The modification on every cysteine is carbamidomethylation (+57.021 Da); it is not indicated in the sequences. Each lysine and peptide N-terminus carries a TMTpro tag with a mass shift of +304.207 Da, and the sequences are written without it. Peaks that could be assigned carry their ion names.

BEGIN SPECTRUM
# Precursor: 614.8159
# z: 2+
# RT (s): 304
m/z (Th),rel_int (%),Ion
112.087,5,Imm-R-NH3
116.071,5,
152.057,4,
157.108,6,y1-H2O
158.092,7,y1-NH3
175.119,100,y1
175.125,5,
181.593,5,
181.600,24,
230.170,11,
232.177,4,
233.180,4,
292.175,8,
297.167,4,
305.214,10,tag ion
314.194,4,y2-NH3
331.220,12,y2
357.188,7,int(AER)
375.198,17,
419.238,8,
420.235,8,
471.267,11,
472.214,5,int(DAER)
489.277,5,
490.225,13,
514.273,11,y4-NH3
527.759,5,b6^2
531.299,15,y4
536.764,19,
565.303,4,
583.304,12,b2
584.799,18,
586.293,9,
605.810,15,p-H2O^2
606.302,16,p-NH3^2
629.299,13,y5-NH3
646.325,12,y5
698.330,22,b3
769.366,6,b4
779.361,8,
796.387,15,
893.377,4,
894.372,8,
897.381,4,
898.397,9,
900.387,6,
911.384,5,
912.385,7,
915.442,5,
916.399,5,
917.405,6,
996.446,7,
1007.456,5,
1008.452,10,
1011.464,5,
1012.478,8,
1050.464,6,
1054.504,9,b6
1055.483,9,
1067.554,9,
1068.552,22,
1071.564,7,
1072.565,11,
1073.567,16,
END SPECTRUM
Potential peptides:
1) YDDAERR (99%)
Theoretical neutral mass: 1227.6169 Da | Precursor mass error: +0.3 ppm | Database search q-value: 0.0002 | Neutral mass: 1227.617 Da

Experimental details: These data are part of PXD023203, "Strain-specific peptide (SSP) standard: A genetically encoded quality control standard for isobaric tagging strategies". Species: Mus musculus. Sample details: material: liver; mixed channels: liver from 8 mouse strains (129S1/SvImJ, A/J, C57BL/6J, CAST/EiJ, NOD/ShiLtJ, NZO/HlLtJ, PWK/PhJ, WSB/EiJ). Digestion of the proteins employed trypsin. How were the spectra acquired? On Orbitrap Eclipse, using HCD.